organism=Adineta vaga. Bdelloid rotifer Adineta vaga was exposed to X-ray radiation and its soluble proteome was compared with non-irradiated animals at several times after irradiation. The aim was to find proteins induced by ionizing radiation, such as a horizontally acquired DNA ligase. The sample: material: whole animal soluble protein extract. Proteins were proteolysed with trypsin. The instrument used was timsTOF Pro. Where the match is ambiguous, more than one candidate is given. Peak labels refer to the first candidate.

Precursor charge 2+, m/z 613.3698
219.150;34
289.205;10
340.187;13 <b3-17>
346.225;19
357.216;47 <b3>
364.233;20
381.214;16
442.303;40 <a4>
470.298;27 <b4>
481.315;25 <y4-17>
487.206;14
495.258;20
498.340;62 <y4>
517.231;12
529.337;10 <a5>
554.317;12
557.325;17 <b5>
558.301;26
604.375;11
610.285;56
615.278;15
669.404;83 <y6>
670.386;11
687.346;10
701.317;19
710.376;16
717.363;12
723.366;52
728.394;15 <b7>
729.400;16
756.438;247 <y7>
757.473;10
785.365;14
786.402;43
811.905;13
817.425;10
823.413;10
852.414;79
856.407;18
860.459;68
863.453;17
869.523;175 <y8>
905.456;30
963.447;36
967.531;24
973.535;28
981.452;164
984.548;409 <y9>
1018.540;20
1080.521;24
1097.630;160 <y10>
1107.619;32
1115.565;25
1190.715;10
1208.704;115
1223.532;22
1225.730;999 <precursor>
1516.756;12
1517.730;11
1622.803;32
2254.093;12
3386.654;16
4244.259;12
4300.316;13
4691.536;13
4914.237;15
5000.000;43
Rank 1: KIDLSGNPILR, very strong, 99%
Mods: none | Elemental formula: C54H96N16O16 | Theoretical neutral mass: 1224.7190 Da | Mass error: +4.9 ppm | Order not shown by the fragments: G6-N7, P8-R11
Further peaks fit a co-eluting peptide: FVEELDNYAK (2+, m/z 614.30): 381.214 y3, 495.258 y4, 610.285 y5, 723.366 y6, 852.414 y7, 981.452 y8, 1080.521 y9